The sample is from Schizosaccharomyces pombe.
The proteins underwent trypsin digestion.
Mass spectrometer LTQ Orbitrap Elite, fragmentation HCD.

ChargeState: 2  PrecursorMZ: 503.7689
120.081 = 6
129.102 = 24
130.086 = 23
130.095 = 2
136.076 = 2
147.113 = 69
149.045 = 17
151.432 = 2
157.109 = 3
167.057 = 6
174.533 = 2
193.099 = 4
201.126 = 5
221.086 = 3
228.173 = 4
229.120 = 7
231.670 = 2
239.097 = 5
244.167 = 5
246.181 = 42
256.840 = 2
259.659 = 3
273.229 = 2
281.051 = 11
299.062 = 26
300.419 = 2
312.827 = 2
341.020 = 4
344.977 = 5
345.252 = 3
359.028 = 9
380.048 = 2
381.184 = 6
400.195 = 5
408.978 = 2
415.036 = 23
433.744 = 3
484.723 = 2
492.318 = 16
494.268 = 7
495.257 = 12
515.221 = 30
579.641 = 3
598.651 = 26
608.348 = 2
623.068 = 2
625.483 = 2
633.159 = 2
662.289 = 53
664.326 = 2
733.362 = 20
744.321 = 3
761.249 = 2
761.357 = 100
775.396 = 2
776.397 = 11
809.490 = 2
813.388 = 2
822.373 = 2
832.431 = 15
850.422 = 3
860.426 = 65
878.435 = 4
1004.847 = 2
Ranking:
  RNEDFVVK - 99%
Mods: none; Elemental formula: C44H71N13O14; Calculated monoisotopic mass: 1005.5243 Da; Intensity explained: 67%; Cleavages seen: 5 of 7; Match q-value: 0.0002; Species: Schizosaccharomyces pombe; Measured neutral mass: 1005.523 Da; Stretches of unproven order: R1-E3
Fragment assignments: Imm-F 120.08; y1-H2O+ 129.10; y1-NH3+ 130.09; y1+ 147.11; y2-H2O+ 228.17; y2+ 246.18; y3+ 345.25; b6++ 381.18; b3+ 400.20; y4+ 492.32; parent-NH3++ 495.26; b4+ 515.22; b5+ 662.29; a6+ 733.36; b6+ 761.36; a7+ 832.43; b7+ 860.43